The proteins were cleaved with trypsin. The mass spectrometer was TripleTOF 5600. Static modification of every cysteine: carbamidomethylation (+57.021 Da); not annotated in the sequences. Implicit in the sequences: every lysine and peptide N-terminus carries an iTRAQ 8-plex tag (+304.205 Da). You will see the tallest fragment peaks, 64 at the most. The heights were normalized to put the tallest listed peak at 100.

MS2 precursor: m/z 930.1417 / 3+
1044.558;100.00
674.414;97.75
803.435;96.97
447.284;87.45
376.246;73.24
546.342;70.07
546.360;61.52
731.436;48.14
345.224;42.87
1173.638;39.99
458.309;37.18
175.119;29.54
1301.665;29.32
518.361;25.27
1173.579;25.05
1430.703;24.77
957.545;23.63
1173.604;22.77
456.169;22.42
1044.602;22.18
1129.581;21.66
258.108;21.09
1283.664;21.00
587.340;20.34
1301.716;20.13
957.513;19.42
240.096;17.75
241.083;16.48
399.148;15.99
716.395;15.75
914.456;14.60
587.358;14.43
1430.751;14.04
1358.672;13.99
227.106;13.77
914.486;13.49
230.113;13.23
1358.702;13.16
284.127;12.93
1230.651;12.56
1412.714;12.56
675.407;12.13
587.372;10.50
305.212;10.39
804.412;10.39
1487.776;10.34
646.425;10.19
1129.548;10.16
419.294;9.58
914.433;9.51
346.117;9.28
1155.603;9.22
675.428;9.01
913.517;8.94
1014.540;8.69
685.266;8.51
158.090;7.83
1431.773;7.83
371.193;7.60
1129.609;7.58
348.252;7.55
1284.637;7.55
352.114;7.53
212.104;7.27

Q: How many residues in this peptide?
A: 23 residues in total.

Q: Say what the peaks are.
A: y1 (175.119) | y3 (345.224) | y4 (458.309) | y5 (587.358) | y6 (716.395) | y7 (803.435) | y9 (1044.558) | y10 (1173.604) | y11 (1301.665) | y12 (1430.703) | b1 (376.246) | b2 (447.284) | b3 (546.360) | b4 (674.414) | b5 (731.436) | b7 (957.545) | b8 (1014.540) | b9 (1129.581) | b10 (1230.651) | b11 (1358.672) | y1-NH3 (158.090) | y8-NH3 (914.456) | y10-H2O (1155.603) | y11-H2O (1283.664) | y11-NH3 (1284.637) | y12-H2O (1412.714) | a1 (348.252) | a2 (419.294) | a3 (518.361) | TQ-H2O internal (212.104) | TQ internal (230.113) | QE-H2O internal (240.096) | QE internal (258.108) | GPE internal (284.127) | QEL internal (371.193) | PEGD internal (399.148) | cleaved tag (305.212)

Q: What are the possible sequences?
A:
1. AAVQGPEGDTQEQELQSEELGLR (0.99)

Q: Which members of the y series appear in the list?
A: y1, y3, y4, y5, y6, y7, y9, y10, y11 and y12.